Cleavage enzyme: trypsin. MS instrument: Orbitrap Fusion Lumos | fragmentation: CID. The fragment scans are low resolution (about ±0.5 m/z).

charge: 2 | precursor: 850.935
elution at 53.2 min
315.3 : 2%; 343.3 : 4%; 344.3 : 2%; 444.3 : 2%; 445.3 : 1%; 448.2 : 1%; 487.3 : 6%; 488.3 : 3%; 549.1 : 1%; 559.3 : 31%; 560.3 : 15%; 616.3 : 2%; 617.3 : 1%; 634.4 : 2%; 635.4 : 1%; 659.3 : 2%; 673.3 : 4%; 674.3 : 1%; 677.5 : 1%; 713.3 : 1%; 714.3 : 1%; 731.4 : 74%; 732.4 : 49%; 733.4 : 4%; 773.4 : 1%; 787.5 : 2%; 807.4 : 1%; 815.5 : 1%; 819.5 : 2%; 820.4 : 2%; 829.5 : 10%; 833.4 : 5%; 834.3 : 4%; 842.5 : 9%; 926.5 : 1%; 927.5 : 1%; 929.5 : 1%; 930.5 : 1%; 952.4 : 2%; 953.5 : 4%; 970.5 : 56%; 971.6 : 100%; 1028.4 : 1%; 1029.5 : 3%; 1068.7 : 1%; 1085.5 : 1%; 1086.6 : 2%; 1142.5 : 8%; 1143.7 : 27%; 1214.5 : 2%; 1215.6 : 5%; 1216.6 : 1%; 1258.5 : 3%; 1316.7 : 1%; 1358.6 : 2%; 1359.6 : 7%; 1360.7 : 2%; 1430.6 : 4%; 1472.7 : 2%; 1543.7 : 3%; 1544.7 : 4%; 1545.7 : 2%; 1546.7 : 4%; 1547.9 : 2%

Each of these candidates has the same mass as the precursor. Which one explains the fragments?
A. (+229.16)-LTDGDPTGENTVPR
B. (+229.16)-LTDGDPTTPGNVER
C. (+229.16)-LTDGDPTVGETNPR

Answer: C, (+229.16)-LTDGDPTVGETNPR.

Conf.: near certain, 99%
Explained peaks:
m/z 487.3: y4
m/z 673.3: y6 +GE
m/z 970.5: y9 +PTV
m/z 1142.5: y11 +GD
m/z 343.3: b1 +(+229.16)-L
m/z 444.3: b2 +T
m/z 559.3: b3 +D
m/z 731.4: b5 +GD
m/z 929.5: b7 +PT
m/z 953.5: y9-NH3
m/z 560.3: b3 iso1
m/z 674.3: y6 iso1